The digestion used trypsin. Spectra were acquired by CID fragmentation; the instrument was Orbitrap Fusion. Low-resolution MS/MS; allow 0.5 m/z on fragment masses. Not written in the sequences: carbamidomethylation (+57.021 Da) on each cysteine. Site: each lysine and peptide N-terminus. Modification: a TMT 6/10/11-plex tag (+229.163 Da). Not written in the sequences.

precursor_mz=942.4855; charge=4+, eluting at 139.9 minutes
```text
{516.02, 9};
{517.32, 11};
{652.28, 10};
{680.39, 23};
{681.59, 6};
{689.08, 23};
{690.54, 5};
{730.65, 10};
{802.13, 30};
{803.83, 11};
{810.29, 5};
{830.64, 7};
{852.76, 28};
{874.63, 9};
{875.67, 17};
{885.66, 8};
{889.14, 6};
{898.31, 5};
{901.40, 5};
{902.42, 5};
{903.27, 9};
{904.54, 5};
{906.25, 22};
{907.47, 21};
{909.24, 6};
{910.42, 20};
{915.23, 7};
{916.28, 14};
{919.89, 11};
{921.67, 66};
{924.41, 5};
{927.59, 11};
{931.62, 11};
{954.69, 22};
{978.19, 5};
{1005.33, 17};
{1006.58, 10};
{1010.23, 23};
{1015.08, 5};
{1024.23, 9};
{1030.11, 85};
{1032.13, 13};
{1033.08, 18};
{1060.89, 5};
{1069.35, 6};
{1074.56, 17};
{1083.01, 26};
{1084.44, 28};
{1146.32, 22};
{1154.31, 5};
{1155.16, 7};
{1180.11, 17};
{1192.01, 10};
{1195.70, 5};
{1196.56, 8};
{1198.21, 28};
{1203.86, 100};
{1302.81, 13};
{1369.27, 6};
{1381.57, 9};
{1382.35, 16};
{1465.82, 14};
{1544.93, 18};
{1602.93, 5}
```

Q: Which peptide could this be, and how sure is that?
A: TWYPEVPKCEWETPEGCEQVLTGKR - confident

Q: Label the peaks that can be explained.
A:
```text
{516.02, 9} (y7++);
{517.32, 11} (b2);
{652.28, 10} (a3);
{680.39, 23} (b3);
{681.59, 6} (none);
{689.08, 23} (y10++);
{690.54, 5} (y4);
{730.65, 10} (b8++);
{802.13, 30} (y12++);
{803.83, 11} (none);
{810.29, 5} (b9++);
{830.64, 7} (none);
{852.76, 28} (y13++);
{874.63, 9} (none);
{875.67, 17} (none);
{885.66, 8} (none);
{889.14, 6} (none);
{898.31, 5} (none);
{901.40, 5} (none);
{902.42, 5} (y6);
{903.27, 9} (none);
{904.54, 5} (none);
{906.25, 22} (b5);
{907.47, 21} (none);
{909.24, 6} (none);
{910.42, 20} (none);
{915.23, 7} (none);
{916.28, 14} (none);
{919.89, 11} (none);
{921.67, 66} (y19+++);
{924.41, 5} (none);
{927.59, 11} (none);
{931.62, 11} (none);
{954.69, 22} (y20+++);
{978.19, 5} (none);
{1005.33, 17} (b6);
{1006.58, 10} (none);
{1010.23, 23} (y15++);
{1015.08, 5} (none);
{1024.23, 9} (none);
{1030.11, 85} (y22+++);
{1032.13, 13} (none);
{1033.08, 18} (none);
{1060.89, 5} (none);
{1069.35, 6} (none);
{1074.56, 17} (none);
{1083.01, 26} (b13++);
{1084.44, 28} (b7-H2O or y23+++);
{1146.32, 22} (none);
{1154.31, 5} (y17++);
{1155.16, 7} (none);
{1180.11, 17} (none);
{1192.01, 10} (none);
{1195.70, 5} (none);
{1196.56, 8} (b15++);
{1198.21, 28} (none);
{1203.86, 100} (none);
{1302.81, 13} (none);
{1369.27, 6} (b18++);
{1381.57, 9} (y19++);
{1382.35, 16} (none);
{1465.82, 14} (none);
{1544.93, 18} (none);
{1602.93, 5} (none)
```

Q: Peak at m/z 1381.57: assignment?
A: At m/z 1381.57: y19++, corresponding to the last 19 residues (PKCEWETPEGCEQVLTGKR), charge 2+.

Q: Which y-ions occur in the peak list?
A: y4, y6, y7, y10, y12, y13, y15, y17, y19, y20 and y22.